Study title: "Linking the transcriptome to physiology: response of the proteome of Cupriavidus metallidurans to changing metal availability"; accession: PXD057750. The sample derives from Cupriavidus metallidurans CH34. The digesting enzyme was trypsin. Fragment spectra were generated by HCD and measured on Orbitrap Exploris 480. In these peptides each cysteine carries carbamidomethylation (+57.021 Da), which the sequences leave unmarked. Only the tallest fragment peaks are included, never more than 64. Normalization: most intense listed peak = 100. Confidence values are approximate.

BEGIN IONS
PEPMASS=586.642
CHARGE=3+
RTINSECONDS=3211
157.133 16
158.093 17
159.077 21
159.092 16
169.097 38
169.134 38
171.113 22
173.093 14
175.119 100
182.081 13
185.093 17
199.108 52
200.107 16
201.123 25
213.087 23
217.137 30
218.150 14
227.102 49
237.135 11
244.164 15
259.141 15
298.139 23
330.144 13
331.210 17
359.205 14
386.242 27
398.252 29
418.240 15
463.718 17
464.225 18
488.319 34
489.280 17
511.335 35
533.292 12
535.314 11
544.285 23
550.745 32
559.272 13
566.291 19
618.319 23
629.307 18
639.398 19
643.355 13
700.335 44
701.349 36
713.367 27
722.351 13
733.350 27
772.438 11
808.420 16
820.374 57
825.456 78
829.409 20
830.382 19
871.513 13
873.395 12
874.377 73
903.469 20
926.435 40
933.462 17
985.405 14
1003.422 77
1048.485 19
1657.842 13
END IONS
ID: RAAVLQADLSDEAATAR
Probability correct: 99%
PTMs: none | Calculated mass: 1756.9068 Da | Intensity explained: 27% | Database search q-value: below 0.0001 | From protein: Short chain dehydrogenase/reductase SDR, oxidoreductase protein (Rmet_0182, Q1LS08) | Protein positions: 63-79 | Taxon: Cupriavidus metallidurans
Annotated peaks: y(1) (175.119), y(4) (418.240), y(5) (489.280), y(6) (618.319), y(7) (733.350), y(8) (820.374), y(9) (933.462), y(10) (1048.485), b(4) (398.252), b(5) (511.335), b(6) (639.398), b(8) (825.456), y(1)-17 (158.093)